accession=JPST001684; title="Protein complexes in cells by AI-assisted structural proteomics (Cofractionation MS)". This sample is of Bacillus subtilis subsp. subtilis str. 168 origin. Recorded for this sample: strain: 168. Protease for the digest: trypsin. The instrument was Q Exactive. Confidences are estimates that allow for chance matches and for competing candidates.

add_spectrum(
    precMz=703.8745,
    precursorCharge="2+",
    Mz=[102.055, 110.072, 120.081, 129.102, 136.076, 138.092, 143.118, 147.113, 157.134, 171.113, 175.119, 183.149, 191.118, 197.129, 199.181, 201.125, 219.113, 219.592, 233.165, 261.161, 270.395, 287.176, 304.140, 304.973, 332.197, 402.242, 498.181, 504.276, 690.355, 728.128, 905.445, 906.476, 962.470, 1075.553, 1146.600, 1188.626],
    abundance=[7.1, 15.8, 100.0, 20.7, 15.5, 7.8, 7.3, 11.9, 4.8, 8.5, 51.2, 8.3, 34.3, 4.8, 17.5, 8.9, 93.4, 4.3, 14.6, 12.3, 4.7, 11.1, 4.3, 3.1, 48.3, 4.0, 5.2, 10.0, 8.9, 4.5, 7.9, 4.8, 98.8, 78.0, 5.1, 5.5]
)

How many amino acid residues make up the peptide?
12 residues in total.

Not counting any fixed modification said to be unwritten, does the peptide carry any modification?
No.

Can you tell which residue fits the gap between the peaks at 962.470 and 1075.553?
A gap of 113.083 fits leucine or isoleucine (L/I), residue mass 113.084.

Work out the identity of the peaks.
{"immonium F": 120.081, "internal IG-28": 143.118, "internal IG": 171.113, "y1": 175.119, "a2": 191.118, "b2": 219.113, "b3": 332.197, "y4": 504.276, "y5": 690.355, "y7": 905.445, "y8": 962.470, "y9": 1075.553}

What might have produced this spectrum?
* FAIIGTNWITDR	99%

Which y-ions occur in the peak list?
y1, y4, y5, y7, y8 and y9.

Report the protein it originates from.
scyllo-inositol 2-dehydrogenase (NADP(+)) IolU (iolU, O05265), residues 4 to 15.

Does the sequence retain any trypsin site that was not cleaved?
Missed cleavages: none.

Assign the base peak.
The signal at m/z 120.081 corresponds to immonium F, namely the immonium ion of phenylalanine.